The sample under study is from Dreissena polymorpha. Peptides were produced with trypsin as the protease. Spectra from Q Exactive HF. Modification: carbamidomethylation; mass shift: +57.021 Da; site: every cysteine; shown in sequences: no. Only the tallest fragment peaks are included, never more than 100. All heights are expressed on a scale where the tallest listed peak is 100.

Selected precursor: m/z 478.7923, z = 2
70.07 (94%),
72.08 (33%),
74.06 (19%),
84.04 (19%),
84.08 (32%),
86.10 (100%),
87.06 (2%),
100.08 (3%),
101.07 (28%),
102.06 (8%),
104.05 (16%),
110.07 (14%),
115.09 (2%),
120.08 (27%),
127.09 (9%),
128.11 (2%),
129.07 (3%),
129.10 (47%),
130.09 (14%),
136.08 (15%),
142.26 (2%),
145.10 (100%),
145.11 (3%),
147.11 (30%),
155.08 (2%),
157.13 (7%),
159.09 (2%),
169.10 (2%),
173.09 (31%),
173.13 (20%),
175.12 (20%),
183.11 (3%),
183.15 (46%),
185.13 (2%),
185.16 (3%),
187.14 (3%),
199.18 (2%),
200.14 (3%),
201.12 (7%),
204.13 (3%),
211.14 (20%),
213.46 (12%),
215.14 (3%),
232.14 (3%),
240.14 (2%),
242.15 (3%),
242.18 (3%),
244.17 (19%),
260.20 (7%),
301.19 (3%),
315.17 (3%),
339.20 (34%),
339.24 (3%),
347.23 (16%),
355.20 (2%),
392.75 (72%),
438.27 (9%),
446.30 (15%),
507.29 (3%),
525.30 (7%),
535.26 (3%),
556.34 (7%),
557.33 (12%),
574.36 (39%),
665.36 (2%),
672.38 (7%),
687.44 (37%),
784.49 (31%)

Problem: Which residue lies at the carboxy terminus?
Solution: K (lysine).

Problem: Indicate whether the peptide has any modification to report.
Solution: Modifications to report: none.

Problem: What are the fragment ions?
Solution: 147.11 [y1 +K], 260.20 [y2 +I], 347.23 [y3 +S], 446.30 [y4 +V], 574.36 [y5 +Q], 687.44 [y6 +L], 784.49 [y7 +P], 392.75 [y7(2+)], 173.09 [b2 +TA], 129.10 [y1-18], 130.09 [y1-17], 242.18 [y2-18], 215.14 [y4-17(2+)], 556.34 [y5-18], 557.33 [y5-17], 155.08 [b2-18], 74.06 [a1], 145.10 [a2], 242.15 [a3], 169.10 [internal AP], 173.13 [internal SI-28], 183.11 [internal SI-18], 183.15 [internal PL-28], 201.12 [internal SI], 211.14 [internal PL], 315.17 [internal QVS], 339.20 [internal PLQ], 525.30 [internal PLQVS], 70.07 [imm. P], 72.08 [imm. V], 84.04 [imm. Q-17], 84.08 [imm. K-17], 86.10 [imm. L/I], 101.07 [imm. Q]

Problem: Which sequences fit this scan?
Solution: TAPLQVSIK
P(correct): 99%

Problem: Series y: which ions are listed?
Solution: y1, y2, y3, y4, y5, y6 and y7.

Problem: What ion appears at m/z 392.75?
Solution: m/z 392.75 is y7(2+): the last 7 residues (PLQVSIK), charge 2+.

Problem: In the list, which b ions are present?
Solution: b2.